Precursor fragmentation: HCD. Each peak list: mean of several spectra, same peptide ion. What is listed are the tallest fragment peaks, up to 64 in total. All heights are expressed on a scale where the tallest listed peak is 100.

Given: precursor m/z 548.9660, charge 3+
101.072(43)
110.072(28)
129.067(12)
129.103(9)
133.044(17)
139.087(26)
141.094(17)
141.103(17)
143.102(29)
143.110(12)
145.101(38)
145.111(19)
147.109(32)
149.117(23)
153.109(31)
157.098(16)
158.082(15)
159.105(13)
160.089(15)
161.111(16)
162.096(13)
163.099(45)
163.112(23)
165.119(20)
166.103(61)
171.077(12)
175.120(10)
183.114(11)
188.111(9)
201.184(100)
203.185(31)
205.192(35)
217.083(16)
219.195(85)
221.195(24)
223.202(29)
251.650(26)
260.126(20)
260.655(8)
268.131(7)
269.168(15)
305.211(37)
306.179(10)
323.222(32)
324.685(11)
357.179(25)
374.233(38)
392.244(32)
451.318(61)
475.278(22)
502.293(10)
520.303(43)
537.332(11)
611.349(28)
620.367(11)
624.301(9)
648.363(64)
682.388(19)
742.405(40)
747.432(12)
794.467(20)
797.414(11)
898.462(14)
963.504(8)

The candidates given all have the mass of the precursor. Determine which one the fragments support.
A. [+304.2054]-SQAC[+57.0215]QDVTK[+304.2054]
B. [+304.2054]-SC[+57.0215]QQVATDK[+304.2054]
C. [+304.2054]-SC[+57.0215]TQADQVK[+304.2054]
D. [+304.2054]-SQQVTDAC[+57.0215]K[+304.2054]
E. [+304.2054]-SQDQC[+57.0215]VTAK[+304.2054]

Option D: [+304.2054]-SQQVTDAC[+57.0215]K[+304.2054].

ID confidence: 99%
Labelled peaks: Imm-Q (101.072), Imm-C(cam) (133.044), whole tag (305.211), y2++ (306.179), b1 (392.244), y1 (451.318), b2-H2O (502.293), b2 (520.303), y2 (611.349), a3 (620.367), b3 (648.363), y3 (682.388), b4 (747.432), y4 (797.414), y5 (898.462), b6 (963.504)